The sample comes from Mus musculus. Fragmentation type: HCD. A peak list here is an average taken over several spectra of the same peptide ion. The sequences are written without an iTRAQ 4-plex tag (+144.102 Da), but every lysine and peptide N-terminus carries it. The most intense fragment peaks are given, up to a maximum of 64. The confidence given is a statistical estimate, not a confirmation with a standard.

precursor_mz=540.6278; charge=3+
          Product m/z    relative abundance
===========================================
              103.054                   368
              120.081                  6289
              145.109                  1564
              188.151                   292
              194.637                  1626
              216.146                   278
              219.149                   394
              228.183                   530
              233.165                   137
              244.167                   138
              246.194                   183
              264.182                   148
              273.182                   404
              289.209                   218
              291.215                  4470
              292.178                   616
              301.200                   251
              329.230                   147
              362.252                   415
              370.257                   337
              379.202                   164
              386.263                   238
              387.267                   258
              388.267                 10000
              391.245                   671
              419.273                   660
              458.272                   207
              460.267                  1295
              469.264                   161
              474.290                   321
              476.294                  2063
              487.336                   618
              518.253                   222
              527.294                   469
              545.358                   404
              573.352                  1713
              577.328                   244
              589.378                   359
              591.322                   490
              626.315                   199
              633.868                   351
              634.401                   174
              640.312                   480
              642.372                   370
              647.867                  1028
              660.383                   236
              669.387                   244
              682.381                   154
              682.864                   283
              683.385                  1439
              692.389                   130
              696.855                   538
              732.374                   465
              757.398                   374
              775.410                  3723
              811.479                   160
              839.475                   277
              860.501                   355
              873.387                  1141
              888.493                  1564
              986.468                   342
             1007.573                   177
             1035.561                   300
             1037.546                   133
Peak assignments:
120.081,F immonium
145.109,whole tag
194.637,y2^2
264.182,a1
291.215,y1
292.178,b1
370.257,y2-18
388.267,y2
391.245,b2
460.267,b3-98
487.336,y3
573.352,b4-98
634.401,y4
660.383,b5-98
775.410,b6-98
873.387,b6
888.493,b7-98
986.468,b7
1035.561,b8-98
Interpretation: FVS[Phospho]ISDLFVPK [high]
Mods: phosphorylation on S3
Elemental formula: C69[13C]6H119N14[15N]2O21P
Calculated monoisotopic mass: 1618.8615 Da
Share of listed intensity explained: 68%
Bond coverage: 7 of 10
Protein: Rab GDP dissociation inhibitor beta (Gdi2, Q61598)
Species: Mus musculus